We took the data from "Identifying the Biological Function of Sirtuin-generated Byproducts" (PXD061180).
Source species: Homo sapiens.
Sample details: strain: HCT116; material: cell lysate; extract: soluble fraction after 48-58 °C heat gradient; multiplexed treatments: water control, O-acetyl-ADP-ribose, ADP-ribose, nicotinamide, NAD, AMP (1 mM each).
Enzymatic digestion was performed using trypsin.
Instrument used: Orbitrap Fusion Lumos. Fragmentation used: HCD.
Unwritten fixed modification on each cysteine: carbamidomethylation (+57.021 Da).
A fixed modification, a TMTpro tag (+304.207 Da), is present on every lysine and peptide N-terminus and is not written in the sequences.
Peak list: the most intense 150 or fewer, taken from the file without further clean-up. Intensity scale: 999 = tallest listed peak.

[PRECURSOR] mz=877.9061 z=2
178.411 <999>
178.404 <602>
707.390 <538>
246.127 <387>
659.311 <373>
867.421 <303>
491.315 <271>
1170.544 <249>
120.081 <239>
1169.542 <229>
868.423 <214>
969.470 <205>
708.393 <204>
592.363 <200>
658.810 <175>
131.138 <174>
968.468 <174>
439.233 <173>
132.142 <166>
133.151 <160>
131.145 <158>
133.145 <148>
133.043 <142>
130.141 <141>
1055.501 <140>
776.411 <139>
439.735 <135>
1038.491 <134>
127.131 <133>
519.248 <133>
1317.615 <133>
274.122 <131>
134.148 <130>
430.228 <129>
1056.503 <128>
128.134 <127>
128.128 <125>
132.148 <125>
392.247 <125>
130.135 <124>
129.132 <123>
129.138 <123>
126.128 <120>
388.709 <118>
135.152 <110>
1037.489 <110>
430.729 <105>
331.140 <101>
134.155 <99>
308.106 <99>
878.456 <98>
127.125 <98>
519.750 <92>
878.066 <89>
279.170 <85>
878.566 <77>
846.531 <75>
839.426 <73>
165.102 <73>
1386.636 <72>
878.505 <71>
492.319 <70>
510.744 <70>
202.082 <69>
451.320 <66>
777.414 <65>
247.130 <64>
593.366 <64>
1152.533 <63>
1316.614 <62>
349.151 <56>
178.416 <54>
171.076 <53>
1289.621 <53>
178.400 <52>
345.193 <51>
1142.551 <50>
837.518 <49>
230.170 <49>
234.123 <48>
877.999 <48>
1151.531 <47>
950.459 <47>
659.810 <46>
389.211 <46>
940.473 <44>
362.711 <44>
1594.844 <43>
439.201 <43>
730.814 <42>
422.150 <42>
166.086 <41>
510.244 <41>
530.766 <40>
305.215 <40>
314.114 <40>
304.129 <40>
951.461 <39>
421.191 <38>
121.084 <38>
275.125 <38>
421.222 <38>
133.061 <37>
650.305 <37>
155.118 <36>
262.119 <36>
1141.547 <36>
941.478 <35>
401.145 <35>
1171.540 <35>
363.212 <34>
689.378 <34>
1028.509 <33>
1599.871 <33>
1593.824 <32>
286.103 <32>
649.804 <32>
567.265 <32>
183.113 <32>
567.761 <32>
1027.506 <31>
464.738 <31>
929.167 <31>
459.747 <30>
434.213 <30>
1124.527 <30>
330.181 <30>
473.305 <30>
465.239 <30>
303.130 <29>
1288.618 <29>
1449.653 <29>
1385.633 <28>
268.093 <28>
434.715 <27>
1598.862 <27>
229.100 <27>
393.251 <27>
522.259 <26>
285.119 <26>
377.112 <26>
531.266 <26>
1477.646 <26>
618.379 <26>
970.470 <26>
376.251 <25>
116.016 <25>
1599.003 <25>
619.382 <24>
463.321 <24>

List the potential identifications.
* SVTDCTSNFCLF (0.99)

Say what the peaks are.
120.081 [F immonium], 121.084 [F immonium isotope], 126.128 [reporter], 127.125 [reporter], 127.131 [reporter], 128.128 [reporter], 128.134 [reporter], 129.132 [reporter], 129.138 [reporter], 130.135 [reporter], 130.141 [reporter], 131.138 [reporter], 131.145 [reporter], 132.142 [reporter], 132.148 [reporter], 133.043 [C(cam) immonium], 133.145 [reporter], 133.151 [reporter], 134.148 [reporter], 134.155 [reporter], 135.152 [reporter], 166.086 [y1+], 279.170 [y2+], 285.119 [internal-TSN-H2O], 303.130 [internal-TSN], 305.215 [tag ion], 331.140 [internal-SNF-H2O], 349.151 [internal-SNF], 377.112 [internal-TDC], 392.247 [b1+], 393.251 [b1+ isotope], 421.191 [y3-H2O+], 422.150 [internal-NFC], 439.201 [y3+], 463.321 [a2+], 473.305 [b2-H2O+], 491.315 [b2+], 492.319 [b2+ isotope], 592.363 [b3+], 593.366 [b3+ isotope], 689.378 [b4-H2O+], 707.390 [b4+], 708.393 [b4+ isotope], 839.426 [a5+], 867.421 [b5+], 868.423 [b5+ isotope], 940.473 [a6+], 941.478 [a6+ isotope], 950.459 [b6-H2O+], 951.461 [b6-H2O+ isotope], 968.468 [b6+], 969.470 [b6+ isotope], 970.470 [b6+ 2nd isotope], 1027.506 [a7+], 1028.509 [a7+ isotope], 1037.489 [b7-H2O+], 1038.491 [b7-H2O+ isotope], 1055.501 [b7+], 1056.503 [b7+ isotope], 1141.547 [a8+], 1142.551 [a8+ isotope], 1151.531 [b8-H2O+], 1152.533 [b8-H2O+ isotope], 1169.542 [b8+], 1170.544 [b8+ isotope], 1171.540 [b8+ 2nd isotope], 1288.618 [a9+], 1316.614 [b9+]

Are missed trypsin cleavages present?
Zero missed sites.